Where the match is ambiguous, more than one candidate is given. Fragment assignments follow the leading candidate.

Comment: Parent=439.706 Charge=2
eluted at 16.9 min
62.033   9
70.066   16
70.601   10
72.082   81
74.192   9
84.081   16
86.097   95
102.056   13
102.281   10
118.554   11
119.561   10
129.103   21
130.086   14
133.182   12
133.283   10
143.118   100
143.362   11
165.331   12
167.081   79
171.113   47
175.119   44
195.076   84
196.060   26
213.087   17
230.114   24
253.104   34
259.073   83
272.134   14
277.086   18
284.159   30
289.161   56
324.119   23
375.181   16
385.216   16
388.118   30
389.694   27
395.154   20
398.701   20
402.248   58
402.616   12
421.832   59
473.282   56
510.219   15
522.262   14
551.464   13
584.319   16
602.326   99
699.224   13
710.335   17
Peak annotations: 86.097: imm L/I, 102.056: a1, 175.119: y1, 213.087: b2-64, 259.073: b2-18, 272.134: y2-17, 277.086: b2, 289.161: y2, 375.181: y6^2+, 385.216: y3-17, 388.118: b3-18, 402.248: y3, 473.282: y4, 584.319: y5-18, 602.326: y5
Sequences that fit:
1. EM[Oxidation]EALNR [almost certain]
Explained intensity: 41%
Protein: Monocarboxylate transporter 2 (Slc16a7, O70451)
Location: 452-458
Species: Mus musculus
Precursor neutral mass: 877.397 Da

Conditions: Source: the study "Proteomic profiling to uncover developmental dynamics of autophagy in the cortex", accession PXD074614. The analysed material came from Mus musculus. Conditions of this sample: material: cortical synaptosomes; genotype: wild type; time: postnatal day 5. Peptides were generated by digestion with trypsin. MS instrument: Q Exactive.